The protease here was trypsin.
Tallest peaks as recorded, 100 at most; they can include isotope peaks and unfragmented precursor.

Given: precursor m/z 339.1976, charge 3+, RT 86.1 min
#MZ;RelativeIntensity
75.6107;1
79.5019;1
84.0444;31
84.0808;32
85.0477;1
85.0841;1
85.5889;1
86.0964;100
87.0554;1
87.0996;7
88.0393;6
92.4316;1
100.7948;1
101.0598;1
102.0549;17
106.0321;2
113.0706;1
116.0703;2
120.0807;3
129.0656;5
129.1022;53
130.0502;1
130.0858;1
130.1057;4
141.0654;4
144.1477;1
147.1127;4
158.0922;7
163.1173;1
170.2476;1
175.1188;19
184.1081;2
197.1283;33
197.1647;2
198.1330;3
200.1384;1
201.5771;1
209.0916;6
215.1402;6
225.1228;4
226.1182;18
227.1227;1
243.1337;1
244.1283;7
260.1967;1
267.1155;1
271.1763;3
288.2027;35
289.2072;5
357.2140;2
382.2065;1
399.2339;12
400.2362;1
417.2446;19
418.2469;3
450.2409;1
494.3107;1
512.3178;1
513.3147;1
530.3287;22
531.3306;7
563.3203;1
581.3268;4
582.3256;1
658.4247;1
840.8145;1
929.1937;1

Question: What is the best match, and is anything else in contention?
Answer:
1. ELDKLEIR: 0.99

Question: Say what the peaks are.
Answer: 84.0444 imm. E-H2O, 84.0808 imm. K-NH3, 85.0477 imm. E-H2O isotope, 85.0841 imm. K-NH3 isotope, 86.0964 imm. L/I, 87.0996 imm. L/I isotope, 88.0393 imm. D, 102.0549 a1, 158.0922 y1-NH3, 175.1188 y1, 215.1402 a2, 225.1228 b2-H2O, 243.1337 b2, 244.1283 internal DK, 271.1763 y2-NH3, 288.2027 y2, 289.2072 y2 isotope, 357.2140 internal LDK, 399.2339 y3-H2O, 400.2362 y3-H2O isotope, 417.2446 y3, 418.2469 y3 isotope, 512.3178 y4-H2O, 530.3287 y4, 531.3306 y4 isotope, 581.3268 b5-H2O, 582.3256 b5-H2O isotope, 658.4247 y5